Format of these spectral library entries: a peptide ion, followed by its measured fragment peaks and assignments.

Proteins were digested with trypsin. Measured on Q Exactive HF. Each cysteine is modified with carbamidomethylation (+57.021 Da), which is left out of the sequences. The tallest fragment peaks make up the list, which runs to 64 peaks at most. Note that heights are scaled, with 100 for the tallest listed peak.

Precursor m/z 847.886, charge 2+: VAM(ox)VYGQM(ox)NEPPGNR
107.0991|5
113.2285|6
113.9647|5
126.0548|7
131.4876|5
138.0547|14
163.0593|10
164.7223|6
171.1123|8 "b2"
175.1184|13 "y1"
204.0861|27
219.1157|10
222.0217|6
254.1492|9 "b3-CH4SO"
309.2065|6
318.1474|45 "b3"
389.2191|10 "a4"
417.2155|14 "b4"
443.2341|17 "y4"
468.3435|7
481.2097|7 "AM(ox)VY internal"
540.2442|10
540.2877|100 "y5"
566.2516|7
783.3685|9 "y7"
803.4420|13
930.4041|10 "y8"
1037.4219|8
1051.4857|26 "y10-CH4SO"
1058.4600|7 "y9"
1115.4850|31 "y10"
1214.5466|20 "y11-CH4SO"
1278.5472|22 "y11"
1314.6147|6
1377.6205|9 "y12"
Probability: 99%

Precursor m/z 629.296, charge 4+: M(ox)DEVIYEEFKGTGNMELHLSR
102.0549|25 "imm. E"
104.0528|15 "imm. M"
110.0710|20 "imm. H"
120.0804|100 "imm. F"
129.1018|76
136.0752|65 "imm. Y"
147.1119|14
173.1276|19 "LS-CO internal"
175.1182|71 "y1"
185.1640|68 "VI-CO internal"
187.1068|16
199.0703|22 "b2-CH4SO"
199.1797|23
201.1224|41 "LS internal"
213.1586|46 "VI internal"
217.0808|14 "DE-CO internal"
229.1169|38 "EV internal"
233.1274|25
233.1638|24
245.0756|23 "DE internal"
249.1585|32
256.6493|15 "y4 2+"
261.1583|22
262.1497|20 "y2"
263.0685|43 "b2"
265.1168|20 "YE-CO internal"
278.1484|39
293.1115|28 "YE internal"
301.9138|15
328.1125|20 "b3-CH4SO"
344.1436|23 "DEV internal"
354.1283|18
375.2334|47 "y3"
376.1158|16
392.1113|38 "b3"
422.1535|17 "YEE internal"
491.1766|15 "b4"
512.2917|53 "y4"
555.3592|18
607.7994|20 "y11 2+"
613.2938|21 "precursor-CH4SO 4+"
625.3760|40 "y5"
637.6368|26 "y16 3+"
671.8486|16 "y12 2+"
675.3324|21 "y17 3+"
745.3791|19 "y13 2+"
754.4138|21 "y6"
775.4241|17
801.3989|20
809.9007|15 "y14 2+"
810.3982|18 "y14 2+ 13C"
845.9369|18
874.9196|26
883.4944|25
909.4401|27
936.4885|17
955.9513|45 "y16 2+"
962.5004|19
980.5145|47
996.5750|16
1012.9937|15
1046.5398|26
1056.5162|15 "y9"
1214.5841|22 "y11"
Probability: 99%